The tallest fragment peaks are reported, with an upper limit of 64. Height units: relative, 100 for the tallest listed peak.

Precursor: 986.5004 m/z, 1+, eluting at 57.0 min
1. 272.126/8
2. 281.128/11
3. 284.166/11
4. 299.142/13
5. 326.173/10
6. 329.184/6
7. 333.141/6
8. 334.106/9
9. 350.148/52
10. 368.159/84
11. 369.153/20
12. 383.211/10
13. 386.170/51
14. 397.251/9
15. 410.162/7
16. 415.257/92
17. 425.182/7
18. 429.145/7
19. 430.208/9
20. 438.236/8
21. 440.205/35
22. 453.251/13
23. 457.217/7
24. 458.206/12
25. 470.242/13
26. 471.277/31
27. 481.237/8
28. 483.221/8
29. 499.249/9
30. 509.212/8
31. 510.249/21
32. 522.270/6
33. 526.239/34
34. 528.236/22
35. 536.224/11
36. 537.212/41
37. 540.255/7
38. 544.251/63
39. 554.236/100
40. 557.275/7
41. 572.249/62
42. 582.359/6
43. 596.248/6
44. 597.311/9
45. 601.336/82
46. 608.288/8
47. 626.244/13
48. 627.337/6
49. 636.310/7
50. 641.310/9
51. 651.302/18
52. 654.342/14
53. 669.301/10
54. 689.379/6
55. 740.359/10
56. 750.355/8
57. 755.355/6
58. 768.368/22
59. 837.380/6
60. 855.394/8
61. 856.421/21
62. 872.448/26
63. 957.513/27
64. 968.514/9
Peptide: NPSSWPVSL (0.99)
Formula: C45H67N11O14; Theoretical neutral mass: 985.4869 Da; Intensity explained: 53%; Protein: Transmembrane protein 131-like (TMEM131L, A2VDJ0); Position in protein: 611-619
Fragment ions:
y4	415.26
y5	601.34
y8	872.45
b4	386.17
b5	572.25
b6	669.30
b7	768.37
b8	855.39
y4-H2O	397.25
b4-H2O	368.16
b5-H2O	554.24
b7-H2O	750.36
b8-H2O	837.38
a5	544.25
a6	641.31
PSS internal	272.13
PVS internal	284.17
WPV internal	383.21
PSSW internal	458.21
SWPV internal	470.24

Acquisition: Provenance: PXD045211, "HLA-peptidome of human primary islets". The sample analysed here came from Homo sapiens. Proteolytic digestion was not part of the sample preparation. Source instrument: timsTOF SCP.